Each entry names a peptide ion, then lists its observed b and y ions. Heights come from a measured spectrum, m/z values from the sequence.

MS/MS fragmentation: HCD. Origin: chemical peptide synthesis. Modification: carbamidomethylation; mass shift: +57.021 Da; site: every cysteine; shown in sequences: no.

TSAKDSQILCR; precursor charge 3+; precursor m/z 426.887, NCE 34
175.119 (31) y1
189.087 (13) b2
224.620 (4) y3++
335.150 (39) y2
388.219 (4) b4
448.234 (100) y3
503.246 (7) b5
510.269 (18) y8++
545.787 (9) y9++
561.318 (46) y4
589.303 (18) y10++
689.376 (8) y5
718.337 (12) b7
776.408 (17) y6
891.435 (34) y7

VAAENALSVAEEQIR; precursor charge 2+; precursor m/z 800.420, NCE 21
171.113 (15) b2
175.119 (16) y1
242.150 (15) b3
288.203 (8) y2
371.193 (20) b4
416.262 (10) y3
485.235 (6) b5
545.304 (20) y4
556.273 (23) b6
669.357 (25) b7
674.347 (34) y5
679.849 (14) y12++
715.368 (20) y13++
745.384 (78) y6
756.389 (7) b8
844.452 (30) y7
931.484 (100) y8
1044.568 (53) y9
1055.537 (6) b11
1115.605 (24) y10
1184.579 (6) b12
1229.648 (36) y11
1358.691 (20) y12

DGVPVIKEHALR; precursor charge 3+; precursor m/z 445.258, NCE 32
173.056 (19) b2
175.119 (19) y1
248.653 (4) y4++
272.124 (11) b3
288.203 (5) y2
355.216 (35) b7++
359.240 (15) y3
377.222 (29) y6++
433.764 (65) y7++
483.298 (40) y8++
496.299 (38) y4
531.825 (100) y9++
580.327 (5) b11++
625.342 (62) y5
753.437 (72) y6
866.521 (74) y7
965.589 (13) y8

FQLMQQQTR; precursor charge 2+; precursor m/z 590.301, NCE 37
175.119 (16) y1
276.134 (69) b2
276.167 (9) y2
330.675 (1) y5++
389.218 (11) b3
396.195 (1) y6++
404.225 (9) y3
520.259 (1) b4
532.284 (21) y4
660.342 (39) y5
791.383 (68) y6
904.467 (100) y7
1032.526 (4) y8

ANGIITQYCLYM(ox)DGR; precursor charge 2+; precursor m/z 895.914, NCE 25
175.119 (1) y1
186.087 (5) b2
232.140 (9) y2
243.109 (36) b3
347.167 (10) y3
356.193 (47) b4
469.277 (15) b5
494.203 (13) y4
570.325 (6) b6
611.255 (1) y9++
657.266 (24) y5
661.779 (8) y10++
698.383 (6) b7
718.321 (9) y11++
770.350 (14) y6
774.863 (2) y12++
803.374 (4) y13++
861.446 (6) b8
930.381 (45) y7
1093.444 (61) y8
1134.561 (2) b10
1221.503 (35) y9
1322.550 (100) y10
1435.634 (66) y11

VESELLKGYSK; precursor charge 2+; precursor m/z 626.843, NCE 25
147.113 (11) y1
229.118 (65) b2
234.145 (15) y2
316.150 (10) b3
397.208 (4) y3
404.750 (3) y7++
445.193 (7) b4
454.230 (26) y4
469.271 (2) y8++
512.787 (100) y9++
553.790 (2) b10++
558.277 (10) b5
577.309 (52) y10++
582.325 (25) y5
671.361 (9) b6
695.409 (28) y6
799.456 (2) b7
808.493 (23) y7
856.477 (2) b8
937.535 (14) y8
1019.541 (11) b9
1024.567 (99) y9
1106.573 (7) b10
1153.610 (9) y10

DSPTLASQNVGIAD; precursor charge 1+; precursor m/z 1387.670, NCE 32
203.066 (1) b2
205.082 (6) y2
300.119 (3) b3
318.166 (2) y3
375.187 (5) y4
401.167 (44) b4
474.256 (12) y5
514.251 (57) b5
585.288 (100) b6
588.299 (9) y6
672.320 (33) b7
716.357 (5) y7
800.378 (19) b8
803.389 (3) y8
914.421 (31) b9
1013.490 (44) b10
1070.511 (14) b11
1183.595 (4) b12
1185.611 (4) y12
1254.632 (2) b13

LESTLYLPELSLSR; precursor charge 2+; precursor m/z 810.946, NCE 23
243.134 (11) b2
330.166 (6) b3
431.214 (8) b4
462.267 (7) y4
544.298 (17) b5
707.361 (12) b6
801.446 (100) y7
820.445 (18) b7
914.531 (53) y8
1077.594 (77) y9
1190.678 (11) y10
1378.758 (15) y12

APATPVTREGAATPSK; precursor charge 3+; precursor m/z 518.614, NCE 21
147.113 (1) y1
169.097 (17) b2
240.134 (9) b3
331.198 (2) y3
341.182 (26) b4
509.270 (2) y10++
558.804 (2) y11++
607.330 (100) y12++
612.323 (1) b13++
657.854 (28) y13++
693.373 (82) y14++
704.365 (3) b15++
741.899 (11) y15++

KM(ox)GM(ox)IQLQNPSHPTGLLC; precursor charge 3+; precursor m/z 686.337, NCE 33
179.048 (100) y1
240.601 (1) b4++
276.138 (1) b2
292.133 (17) y2
297.143 (1) b5++
361.172 (5) b6++
417.714 (2) b7++
480.194 (3) b4
593.279 (4) b5
612.296 (3) y11++
660.339 (6) y6
699.337 (4) b12++
721.337 (6) b6
797.397 (1) y7
798.387 (2) b14++
826.898 (6) b15++
834.421 (4) b7
883.440 (6) b16++
884.429 (4) y8
962.480 (2) b8
981.482 (6) y9
1076.523 (5) b9
1095.525 (3) y10

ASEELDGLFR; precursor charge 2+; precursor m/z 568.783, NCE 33
159.076 (25) b2
175.119 (15) y1
288.119 (9) b3
304.164 (1) y5++
322.187 (25) y2
360.706 (3) y6++
417.162 (13) b4
425.227 (1) y7++
435.271 (7) y3
489.748 (1) y8++
492.293 (92) y4
530.246 (1) b5
533.264 (1) y9++
607.320 (100) y5
645.273 (1) b6
720.404 (77) y6
849.446 (59) y7
978.489 (27) y8
1065.521 (5) y9